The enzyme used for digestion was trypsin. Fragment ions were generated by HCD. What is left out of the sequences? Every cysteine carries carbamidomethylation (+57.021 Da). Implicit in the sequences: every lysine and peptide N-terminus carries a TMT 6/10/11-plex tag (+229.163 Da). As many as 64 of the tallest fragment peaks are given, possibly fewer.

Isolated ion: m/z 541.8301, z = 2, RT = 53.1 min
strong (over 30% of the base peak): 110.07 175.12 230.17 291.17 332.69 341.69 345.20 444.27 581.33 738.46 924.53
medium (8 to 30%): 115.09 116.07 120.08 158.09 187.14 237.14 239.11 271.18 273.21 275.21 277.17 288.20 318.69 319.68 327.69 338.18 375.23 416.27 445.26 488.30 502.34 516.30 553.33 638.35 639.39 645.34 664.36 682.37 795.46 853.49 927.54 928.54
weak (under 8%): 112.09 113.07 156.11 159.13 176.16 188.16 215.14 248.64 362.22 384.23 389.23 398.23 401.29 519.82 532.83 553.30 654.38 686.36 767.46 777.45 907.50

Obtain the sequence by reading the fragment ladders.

The precursor at m/z 541.8301, charge 2+, has a neutral mass of 1081.646 Da.

We read the y series from the C-terminus, starting from water plus a proton (19.018):
y1 175.12: +156.10 = R
y2 288.20: +113.08 = L/I
y3 401.29: +113.09 = L/I
y4 502.34: +101.05 = T
y5 639.39: +137.05 = H
y6 738.46: +99.07 = V
From the last y ion to the intact peptide (MH+): 344.19 = D with the terminal +229.16

b series, read from the N-terminus, beginning at a proton (1.007):
b1 345.20: +344.19 = D with the terminal +229.16
b2 444.27: +99.07 = V
b3 581.33: +137.06 = H
b4 682.37: +101.04 = T
b5 795.46: +113.09 = L/I
What is left from the last b ion to MH+ less water: 269.18 = a gap that may be L/I + R (this step gives no order)

DVHTLLR matches; calculated mass 1081.645 Da. The masses do not tell L from I, so that choice is not read from the ladders.

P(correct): 99%
Fragment ions: imm H at 110.07, imm R-17 at 112.09, y(1)-17 at 158.09, y(1) at 175.12, TL-28 internal at 187.14, TL internal at 215.14, tag ion at 230.17, VH internal at 237.14, HT internal at 239.11, y(2)-17 at 271.18, y(2) at 288.20, b(4)-18^2 at 332.69, VHT internal at 338.18, b(4)^2 at 341.69, b(1) at 345.20, b(5)-18^2 at 389.23, b(5)^2 at 398.23, y(3) at 401.29, a(2) at 416.27, b(2) at 444.27, y(4) at 502.34, prec-18^2 at 532.83, a(3) at 553.33, b(3) at 581.33, y(5) at 639.39, a(4) at 654.38, b(4)-18 at 664.36, b(4) at 682.37, y(6) at 738.46, a(5) at 767.46, b(5)-18 at 777.45, b(5) at 795.46